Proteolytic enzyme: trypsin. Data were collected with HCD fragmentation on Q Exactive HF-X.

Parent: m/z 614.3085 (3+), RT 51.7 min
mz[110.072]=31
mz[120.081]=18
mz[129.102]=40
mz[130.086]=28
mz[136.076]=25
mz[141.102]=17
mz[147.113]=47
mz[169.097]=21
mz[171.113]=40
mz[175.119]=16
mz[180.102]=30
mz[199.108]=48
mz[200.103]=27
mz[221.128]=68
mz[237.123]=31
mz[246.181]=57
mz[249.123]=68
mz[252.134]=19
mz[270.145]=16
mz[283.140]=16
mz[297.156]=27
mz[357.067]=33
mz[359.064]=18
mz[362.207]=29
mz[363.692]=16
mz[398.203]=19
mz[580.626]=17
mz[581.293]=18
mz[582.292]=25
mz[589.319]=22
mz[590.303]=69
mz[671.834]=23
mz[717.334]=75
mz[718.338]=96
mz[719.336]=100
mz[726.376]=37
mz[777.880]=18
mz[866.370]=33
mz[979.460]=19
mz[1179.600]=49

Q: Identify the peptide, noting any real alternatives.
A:
  TPAQTYPENIHVDEVK | high

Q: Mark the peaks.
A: immonium H 110.072, y1-18 129.102, y1-17 130.086, immonium Y 136.076, int(PA-28) 141.102, y1 147.113, int(PA) 169.097, a2 171.113, b2 199.108, int(AQ) 200.103, y2 246.181, b3-18 252.134, b3 270.145, int(PAQ) 297.156, y6(2+) 363.692, b4 398.203, y15(3+) 580.626, y10-18(2+) 581.293, y5 589.319, y10(2+) 590.303, y11(2+) 671.834, y6 726.376, y13-17(2+) 777.880, y10 1179.600